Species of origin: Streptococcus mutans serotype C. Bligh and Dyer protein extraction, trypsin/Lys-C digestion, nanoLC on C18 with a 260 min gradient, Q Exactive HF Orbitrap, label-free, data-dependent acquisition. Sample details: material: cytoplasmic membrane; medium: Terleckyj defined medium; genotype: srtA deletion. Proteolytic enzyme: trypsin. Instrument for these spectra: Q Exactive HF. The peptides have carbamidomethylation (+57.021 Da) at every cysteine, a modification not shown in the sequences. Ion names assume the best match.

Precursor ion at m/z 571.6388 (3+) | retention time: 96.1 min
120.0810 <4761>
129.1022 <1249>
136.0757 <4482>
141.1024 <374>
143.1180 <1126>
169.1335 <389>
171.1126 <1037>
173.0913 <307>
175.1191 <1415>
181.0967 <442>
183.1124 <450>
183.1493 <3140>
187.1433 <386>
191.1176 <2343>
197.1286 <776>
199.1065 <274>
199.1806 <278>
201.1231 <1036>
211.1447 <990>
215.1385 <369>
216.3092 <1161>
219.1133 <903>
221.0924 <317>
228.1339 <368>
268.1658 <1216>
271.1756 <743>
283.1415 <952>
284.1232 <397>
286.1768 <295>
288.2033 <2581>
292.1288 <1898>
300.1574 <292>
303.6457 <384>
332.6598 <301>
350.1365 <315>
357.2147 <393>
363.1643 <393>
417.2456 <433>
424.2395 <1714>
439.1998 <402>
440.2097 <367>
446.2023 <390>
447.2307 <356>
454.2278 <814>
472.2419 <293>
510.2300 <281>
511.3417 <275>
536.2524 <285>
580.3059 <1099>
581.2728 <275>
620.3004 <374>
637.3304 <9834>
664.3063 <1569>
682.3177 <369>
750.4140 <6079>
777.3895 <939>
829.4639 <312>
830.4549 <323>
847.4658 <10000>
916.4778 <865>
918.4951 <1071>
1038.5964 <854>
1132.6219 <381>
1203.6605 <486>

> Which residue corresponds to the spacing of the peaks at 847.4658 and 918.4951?
The match is alanine (A): gap 71.0293, residue mass 71.0371.

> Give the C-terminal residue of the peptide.
That is arginine (R).

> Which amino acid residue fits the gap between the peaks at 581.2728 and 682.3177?
Observed difference: 101.0449. Matching residue: threonine (T). Residue mass: 101.0477.

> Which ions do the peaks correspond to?
175.1191 y1
288.2033 y2
417.2456 y3
580.3059 y4
637.3304 y5
750.4140 y6
847.4658 y7
424.2395 y7++
918.4951 y8
1132.6219 y10
1203.6605 y11
219.1133 b2
510.2300 b4
581.2728 b5
682.3177 b6
271.1756 y2-NH3
620.3004 y5-NH3
829.4639 y7-H2O
664.3063 b6-H2O
777.3895 b7-H2O
191.1176 a2
143.1180 internal LG-CO
171.1126 internal LG
173.0913 internal AT
183.1493 internal PL-CO
187.1433 internal TL-CO
197.1286 internal TL-H2O
211.1447 internal PL
215.1385 internal TL
221.0924 internal GY
268.1658 internal PLG
286.1768 internal ATL
292.1288 internal YQ
350.1365 internal GYE
357.2147 internal ATLA
363.1643 internal YQA
439.1998 internal FYQ
120.0810 imm F
136.0757 imm Y

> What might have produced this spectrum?
- AFYQATLAPLGYELR, probability 99%

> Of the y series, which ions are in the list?
y1, y2, y3, y4, y5, y6, y7, y8, y10 and y11.

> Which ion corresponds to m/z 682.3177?
The ion at m/z 682.3177 is b6, corresponding to the first 6 residues (AFYQAT), charge 1+.

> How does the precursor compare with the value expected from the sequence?
The m/z should be 571.6384 in theory, so the error is +0.7 ppm.

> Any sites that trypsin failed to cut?
Missed sites: 0.